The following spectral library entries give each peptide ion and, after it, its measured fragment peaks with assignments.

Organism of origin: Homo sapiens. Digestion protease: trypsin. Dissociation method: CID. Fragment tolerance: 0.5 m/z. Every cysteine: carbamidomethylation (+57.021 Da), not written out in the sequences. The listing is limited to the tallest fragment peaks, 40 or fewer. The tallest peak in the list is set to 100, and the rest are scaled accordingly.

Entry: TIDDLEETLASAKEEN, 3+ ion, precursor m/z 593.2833
823.80 (52) <b(15)++>
814.61 (10) <b(15)-H2O++>
782.61 (20) <y(14)++>
774.19 (13)
773.44 (21)
759.21 (15) <b(14)++>
749.56 (10) <y(7)+ iso1>
748.52 (28) <y(7)+>
677.44 (25) <y(6)+>
621.50 (20) <b(12)-H2O++>
583.38 (31)
581.64 (15)
577.34 (20)
576.34 (81)
575.31 (100)
574.33 (73)
573.26 (9)
566.30 (8)
558.32 (12)
557.23 (16)
556.23 (12)
551.48 (60) <b(10)++>
550.31 (9)
549.29 (17)
548.30 (16)
546.41 (9) <y(10)++>
536.06 (10)
533.24 (8)
532.26 (9)
519.28 (18) <y(4)+>
518.37 (8)
517.47 (8)
516.42 (12)
515.74 (24) <b(9)++>
506.94 (51) <b(9)-H2O++>
465.31 (9)
365.26 (15)
355.17 (39)
337.36 (17)
296.21 (36)
Posterior probability: 0.99